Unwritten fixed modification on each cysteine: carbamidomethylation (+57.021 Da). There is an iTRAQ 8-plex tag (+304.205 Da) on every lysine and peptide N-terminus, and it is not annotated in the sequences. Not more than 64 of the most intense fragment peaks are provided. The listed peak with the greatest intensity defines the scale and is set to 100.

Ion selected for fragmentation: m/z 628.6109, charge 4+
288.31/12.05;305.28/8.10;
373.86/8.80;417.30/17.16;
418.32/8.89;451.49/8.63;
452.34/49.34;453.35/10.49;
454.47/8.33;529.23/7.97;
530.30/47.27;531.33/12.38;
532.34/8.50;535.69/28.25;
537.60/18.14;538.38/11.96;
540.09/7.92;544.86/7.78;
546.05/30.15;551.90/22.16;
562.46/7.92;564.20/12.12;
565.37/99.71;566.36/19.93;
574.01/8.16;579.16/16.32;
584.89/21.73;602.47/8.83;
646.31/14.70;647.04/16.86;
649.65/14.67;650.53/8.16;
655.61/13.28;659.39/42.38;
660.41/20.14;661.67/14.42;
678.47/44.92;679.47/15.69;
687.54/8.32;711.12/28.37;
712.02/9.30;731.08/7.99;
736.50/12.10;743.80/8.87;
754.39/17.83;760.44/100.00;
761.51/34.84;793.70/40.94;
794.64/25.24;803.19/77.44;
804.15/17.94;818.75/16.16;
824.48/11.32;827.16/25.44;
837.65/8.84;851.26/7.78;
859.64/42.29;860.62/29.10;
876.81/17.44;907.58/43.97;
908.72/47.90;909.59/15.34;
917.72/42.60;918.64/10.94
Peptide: FLIDNPSEKVTEIELR (0.99)
PTMs: only the fixed ones
Elemental formula: C99[13C]14H187N27[15N]2O34
Mass error: -2.4 ppm
Bonds covered: 12 of 15
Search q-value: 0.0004
Source protein: Cleavage and polyadenylation specificity factor subunit 2 (Cpsf2, A0A0G2KA08)
Location: 385-400
Neutral mass: 2510.414 Da
Residues whose order the peaks leave open: D4-N5, E8-K9, L15-R16
Peak identities: y2+ (288.31), y3+ (417.30), b1+ (452.34), b1+ 13C (453.35), y4+ (530.30), y4+ 13C (531.33), b2+ (565.37), b2+ 13C (566.36), y5+ (659.39), y5+ 13C (660.41), b3+ (678.47), b3+ 13C (679.47), y9++ (711.12), y10++ (754.39), y6+ (760.44), y6+ 13C (761.51), y11++ (803.19), b9++ (827.16), y7+ (859.64), y7+ 13C (860.62), b10++ (876.81), b5+ (907.58), y13++ (917.72)

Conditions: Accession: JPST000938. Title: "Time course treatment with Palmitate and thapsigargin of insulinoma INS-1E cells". Sample from Rattus rattus. The sample: material: INS-1E insulinoma cells; strain: INS-1E. The proteins had been digested by trypsin. Instrument: LTQ Orbitrap Velos, CID. Fragments were measured at unit resolution, so match them within 0.5 m/z.